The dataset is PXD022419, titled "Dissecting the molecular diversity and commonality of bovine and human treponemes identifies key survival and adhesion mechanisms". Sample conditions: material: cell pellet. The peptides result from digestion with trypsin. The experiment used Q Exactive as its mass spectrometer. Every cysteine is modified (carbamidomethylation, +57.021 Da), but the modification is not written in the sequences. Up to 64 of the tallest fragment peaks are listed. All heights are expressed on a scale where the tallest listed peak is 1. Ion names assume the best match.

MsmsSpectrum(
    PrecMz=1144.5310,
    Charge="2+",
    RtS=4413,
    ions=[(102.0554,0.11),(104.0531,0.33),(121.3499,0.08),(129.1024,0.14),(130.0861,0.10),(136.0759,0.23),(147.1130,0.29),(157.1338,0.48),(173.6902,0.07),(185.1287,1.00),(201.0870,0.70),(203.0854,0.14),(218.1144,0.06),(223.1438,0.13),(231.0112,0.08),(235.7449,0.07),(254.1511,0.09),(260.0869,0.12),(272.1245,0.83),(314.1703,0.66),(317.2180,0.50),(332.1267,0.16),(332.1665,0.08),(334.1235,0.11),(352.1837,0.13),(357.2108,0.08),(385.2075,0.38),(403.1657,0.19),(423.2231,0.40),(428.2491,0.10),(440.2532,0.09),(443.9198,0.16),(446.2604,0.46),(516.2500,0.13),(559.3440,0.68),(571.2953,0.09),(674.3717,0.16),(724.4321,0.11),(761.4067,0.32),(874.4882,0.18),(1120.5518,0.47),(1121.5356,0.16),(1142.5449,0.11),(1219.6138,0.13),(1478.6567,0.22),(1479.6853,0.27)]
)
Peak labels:
102.0554 → immonium E
104.0531 → immonium M
129.1024 → y1-H2O
130.0861 → y1-NH3
136.0759 → immonium Y
147.1130 → y1
157.1338 → a2
185.1287 → b2
201.0870 → internal AE
203.0854 → internal AM
260.0869 → internal SGD
272.1245 → internal AEA
314.1703 → b3
317.2180 → y3
332.1267 → internal EAM
334.1235 → internal AMM
357.2108 → a4
385.2075 → b4
403.1657 → internal AEAM
428.2491 → y4-H2O
446.2604 → y4
516.2500 → b5
559.3440 → y5
674.3717 → y6
761.4067 → y7
874.4882 → y8
1120.5518 → y10
1219.6138 → y11
Possible sequences: {"LAEAMMYSGDVMDLSDIEGIK": 0.99}
Modifications: none
Molecular formula: C97H158N22O35S3
Mass error: +2.3 ppm
Intensity explained: 79%
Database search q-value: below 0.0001
Measured neutral mass: 2287.047 Da